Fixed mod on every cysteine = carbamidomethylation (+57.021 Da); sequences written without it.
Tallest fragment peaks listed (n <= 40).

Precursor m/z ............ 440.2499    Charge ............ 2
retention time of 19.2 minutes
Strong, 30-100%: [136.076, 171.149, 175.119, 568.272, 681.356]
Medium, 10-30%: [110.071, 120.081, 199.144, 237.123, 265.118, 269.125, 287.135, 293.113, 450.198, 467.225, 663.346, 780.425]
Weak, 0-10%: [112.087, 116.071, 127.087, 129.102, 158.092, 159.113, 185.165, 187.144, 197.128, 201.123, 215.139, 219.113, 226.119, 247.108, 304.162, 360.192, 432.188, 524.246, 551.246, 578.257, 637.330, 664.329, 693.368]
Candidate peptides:
1) VVLTYER, probability 99%
Modifications: none | Molecular formula: C40H66N10O12 | Monoisotopic mass: 878.4862 Da | Precursor error: -1.0 ppm | Share of listed intensity explained: 81% | Backbone bonds with an ion: 6 of 6 | Observed mass: 878.485 Da
Fragment matches:
immonium R-NH3: 112.087
immonium Y: 136.076
y1-NH3+: 158.092
a2+: 171.149
y1+: 175.119
LT-CO internal: 187.144
LT-H2O internal: 197.128
b2+: 199.144
LT internal: 215.139
TY-CO internal: 237.123
TY-H2O internal: 247.108
TY internal: 265.118
y2-NH3+: 287.135
YE internal: 293.113
y2+: 304.162
y3-NH3+: 450.198
y3+: 467.225
y4-NH3+: 551.246
y4+: 568.272
y5-H2O+: 663.346
y5-NH3+: 664.329
y5+: 681.356
y6+: 780.425

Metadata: Source species: Scylla paramamosain. The protease here was trypsin. Peptides were fragmented with HCD and the spectra were recorded on Orbitrap Fusion Lumos.